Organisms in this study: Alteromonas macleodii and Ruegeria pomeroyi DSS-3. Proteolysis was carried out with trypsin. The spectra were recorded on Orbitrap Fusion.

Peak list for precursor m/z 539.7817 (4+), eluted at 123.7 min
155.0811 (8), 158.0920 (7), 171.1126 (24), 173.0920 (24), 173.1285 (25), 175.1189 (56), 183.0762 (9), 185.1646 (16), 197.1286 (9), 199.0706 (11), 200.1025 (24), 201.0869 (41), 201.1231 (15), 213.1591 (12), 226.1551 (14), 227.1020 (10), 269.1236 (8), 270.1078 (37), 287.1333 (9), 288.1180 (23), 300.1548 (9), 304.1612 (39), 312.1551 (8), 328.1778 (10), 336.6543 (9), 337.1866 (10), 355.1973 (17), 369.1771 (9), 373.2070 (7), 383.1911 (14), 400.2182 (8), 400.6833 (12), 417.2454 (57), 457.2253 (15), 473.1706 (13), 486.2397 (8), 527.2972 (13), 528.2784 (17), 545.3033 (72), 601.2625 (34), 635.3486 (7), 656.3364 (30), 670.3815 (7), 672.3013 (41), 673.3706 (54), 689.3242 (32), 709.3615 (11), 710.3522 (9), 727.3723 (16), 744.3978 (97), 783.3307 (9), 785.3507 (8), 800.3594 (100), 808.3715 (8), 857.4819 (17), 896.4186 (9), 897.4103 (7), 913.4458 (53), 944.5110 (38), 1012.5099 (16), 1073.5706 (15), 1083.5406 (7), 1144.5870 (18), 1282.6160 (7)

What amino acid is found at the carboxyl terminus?
Arginine, symbol R.

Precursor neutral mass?
2155.098 Da, obtained as 4 × (m/z − 1.00728).

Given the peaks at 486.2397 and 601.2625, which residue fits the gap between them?
The two peaks differ by 115.0228; this matches aspartate (D), residue mass 115.0269.

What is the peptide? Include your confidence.
KPEMDAQLVAESIAQQLER
Confidence in the match: almost certain

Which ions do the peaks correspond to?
{"b7": 800.3594, "y6": 744.3978, "y4": 545.3033, "y3": 417.2454, "y1": 175.1189, "b8": 913.4458, "int AE": 201.0869, "b6": 672.3013, "y2": 304.1612, "y8": 944.5110, "int AES-H2O": 270.1078, "b5": 601.2625, "y5-NH3": 656.3364, "int SI-CO": 173.1285, "int AE-CO": 173.0920, "int AQ": 200.1025, "int VA": 171.1126, "int AES": 288.1180, "y10": 1144.5870, "y7": 857.4819, "y4-NH3": 528.2784, "b3": 355.1973, "int LV-CO": 185.1646, "y6-NH3": 727.3723, "b9": 1012.5099, "int SI": 201.1231, "b8^2+": 457.2253, "b2": 226.1551, "int PEMD": 473.1706, "y4-H2O": 527.2972, "int LV": 213.1591, "b7^2+": 400.6833, "y5-H2O^2+": 328.1778, "int PE": 227.1020, "y5^2+": 337.1866, "int AE-H2O": 183.0762, "y2-NH3": 287.1333, "b8-NH3": 896.4186, "int VAE": 300.1548, "b6^2+": 336.6543, "b7-NH3": 783.3307, "y3-NH3": 400.2182, "b4": 486.2397, "y1-NH3": 158.0920, "b10": 1083.5406}

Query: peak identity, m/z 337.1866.
The signal at m/z 337.1866 is annotated y5^2+: the last 5 residues (QQLER), charge 2+.